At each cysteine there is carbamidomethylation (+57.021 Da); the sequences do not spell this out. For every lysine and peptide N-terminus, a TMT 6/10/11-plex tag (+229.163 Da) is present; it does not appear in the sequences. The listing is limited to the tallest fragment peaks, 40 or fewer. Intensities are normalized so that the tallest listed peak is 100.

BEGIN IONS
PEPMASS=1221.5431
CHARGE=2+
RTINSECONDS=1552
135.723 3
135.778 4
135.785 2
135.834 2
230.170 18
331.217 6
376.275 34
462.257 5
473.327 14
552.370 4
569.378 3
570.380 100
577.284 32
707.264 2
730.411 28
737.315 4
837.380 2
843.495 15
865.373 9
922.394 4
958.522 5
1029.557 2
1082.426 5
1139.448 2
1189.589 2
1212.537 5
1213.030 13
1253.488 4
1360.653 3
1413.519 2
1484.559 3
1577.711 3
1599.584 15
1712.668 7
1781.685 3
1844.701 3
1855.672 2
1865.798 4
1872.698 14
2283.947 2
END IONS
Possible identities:
* TMDCQGCGNCADICPPK 99%
Modified residues: only the fixed ones; Formula: C91[13C]8H162N26[15N]2O33S5; Precursor error: +1.8 ppm; Explained intensity: 95%; Bond coverage: 16 of 16; Protein: Pyruvate:ferredoxin oxidoreductase (nifJ, A0ABX6NC80); Protein positions: 739-755; Protein's organism: Oceanidesulfovibrio marinus; Measured neutral mass: 2441.072 Da
Annotated peaks:
mz,ion
230.17,cleaved tag
331.22,b1
376.28,y1
462.26,b2
473.33,y2
552.37,y3-H2O
570.38,y3
577.28,b3
730.41,y4
737.32,b4
837.38,a5
843.50,y5
865.37,b5
922.39,b6
958.52,y6
1029.56,y7
1082.43,b7
1139.45,b8
1189.59,y8
1212.54,p-H2O++
1213.03,p-NH3++
1253.49,b9
1360.65,y10
1413.52,b10
1484.56,b11
1577.71,y12
1599.58,b12
1712.67,b13
1844.70,a14
1855.67,b14-NH3
1865.80,y14
1872.70,b14

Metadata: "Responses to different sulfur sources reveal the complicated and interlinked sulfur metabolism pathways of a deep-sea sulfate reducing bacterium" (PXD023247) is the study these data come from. The sample was prepared from Oceanidesulfovibrio marinus. Conditions of this sample: run type: fraction series; strain: CS1; material: cells. Digestion of the proteins employed trypsin. Note that the data were acquired on Q Exactive Plus with HCD fragmentation.